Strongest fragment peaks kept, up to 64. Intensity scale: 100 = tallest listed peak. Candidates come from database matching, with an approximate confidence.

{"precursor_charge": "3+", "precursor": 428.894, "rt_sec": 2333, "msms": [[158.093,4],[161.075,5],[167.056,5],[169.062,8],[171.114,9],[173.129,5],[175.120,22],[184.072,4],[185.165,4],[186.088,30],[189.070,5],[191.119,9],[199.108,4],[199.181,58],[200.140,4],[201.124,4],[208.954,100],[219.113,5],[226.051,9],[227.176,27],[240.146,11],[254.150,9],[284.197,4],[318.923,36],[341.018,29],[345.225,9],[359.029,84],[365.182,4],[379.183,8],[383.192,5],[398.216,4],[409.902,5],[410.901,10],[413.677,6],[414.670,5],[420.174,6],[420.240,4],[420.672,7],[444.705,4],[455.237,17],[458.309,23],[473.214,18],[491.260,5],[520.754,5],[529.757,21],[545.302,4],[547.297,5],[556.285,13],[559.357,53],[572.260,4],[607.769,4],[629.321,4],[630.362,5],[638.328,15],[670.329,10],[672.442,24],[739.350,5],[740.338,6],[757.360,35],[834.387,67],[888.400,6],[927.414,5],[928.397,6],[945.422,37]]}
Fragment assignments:
ion	m/z
a2	199.181
b2	227.176
int. LIG	284.197
y8^2	379.183
y4	398.216
y9^2	444.705
y5	455.237
y10^2	473.214
y11-H2O^2	520.754
y11^2	529.757
y6	556.285
y7	670.329
y8-H2O	739.350
y8-NH3	740.338
y8	757.360
y9	888.400
y10-H2O	927.414
y10-NH3	928.397
y10	945.422
Peptide call: ILIGMSNTGGGHK
Confidence: 99%
Intensity explained: 30% | Organism: Chlamydomonas reinhardtii | Stretches of unproven order: G10-K13
Likely also present: ANITIVAR, charge 2, m/z 429.26; its peaks: y1 175.120, b2 186.088, y3 345.225, y4 458.309, y5 559.357, y6 672.442

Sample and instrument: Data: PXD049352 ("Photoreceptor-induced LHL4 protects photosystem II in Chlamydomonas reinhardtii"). Species of origin: Chlamydomonas reinhardtii. Mildly lysed cells crosslinked with DMTMM, thylakoids purified and separated by BN-PAGE; LHL4 bands excised, re-crosslinked, in-gel digested; 180 min LC gradient, Orbitrap Exploris 480, stepped HCD, charge 3-8. The peptides come from proteins digested with trypsin. Spectrometer: Orbitrap Exploris 480.